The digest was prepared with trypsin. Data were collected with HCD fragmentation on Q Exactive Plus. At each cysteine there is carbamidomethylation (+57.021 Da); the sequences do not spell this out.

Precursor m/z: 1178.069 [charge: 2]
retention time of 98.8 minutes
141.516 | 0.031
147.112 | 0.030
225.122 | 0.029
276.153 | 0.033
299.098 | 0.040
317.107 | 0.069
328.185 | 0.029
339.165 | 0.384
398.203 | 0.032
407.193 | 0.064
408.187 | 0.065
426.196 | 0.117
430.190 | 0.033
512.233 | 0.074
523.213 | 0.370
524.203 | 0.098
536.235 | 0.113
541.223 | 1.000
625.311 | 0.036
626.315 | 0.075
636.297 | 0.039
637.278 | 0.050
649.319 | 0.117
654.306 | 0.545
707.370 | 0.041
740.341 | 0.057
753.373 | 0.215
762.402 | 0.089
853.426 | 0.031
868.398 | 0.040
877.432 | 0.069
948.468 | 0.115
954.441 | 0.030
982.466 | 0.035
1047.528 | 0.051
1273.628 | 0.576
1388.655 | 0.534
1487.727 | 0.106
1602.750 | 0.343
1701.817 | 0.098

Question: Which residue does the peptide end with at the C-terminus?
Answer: Lysine, symbol K.

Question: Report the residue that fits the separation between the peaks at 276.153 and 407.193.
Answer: That is a gap of 131.040, so it matches methionine (M) (residue mass 131.040).

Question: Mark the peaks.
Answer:
  147.112 y1
  225.122 b2
  276.153 y2
  299.098 internal NSD-H2O
  317.107 internal NSD
  328.185 internal DLV
  339.165 b3
  398.203 a4
  407.193 y3
  408.187 b4-H2O
  426.196 b4
  430.190 internal LNSD
  512.233 internal PEVAD
  523.213 b5-H2O
  536.235 y4
  541.223 b5
  625.311 internal PEVADI
  626.315 a6
  636.297 b6-H2O
  637.278 b6-NH3
  649.319 y5
  654.306 b6
  753.373 b7
  762.402 y6
  868.398 b8
  877.432 y7
  948.468 y8
  1047.528 y9
  1273.628 y11
  1388.655 y12
  1487.727 y13
  1602.750 y14
  1701.817 y15

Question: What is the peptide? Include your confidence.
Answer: [-17.0265]-QLNSDLVDVDPEVADIIEMEK - secure

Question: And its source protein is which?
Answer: Serine hydroxymethyltransferase (AXG93_3384s1220, A0A176WEH5), residues 57 to 77.

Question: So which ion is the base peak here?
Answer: m/z 541.223 is assigned as b5, that is, the first 5 residues (QLNSD), charge 1+.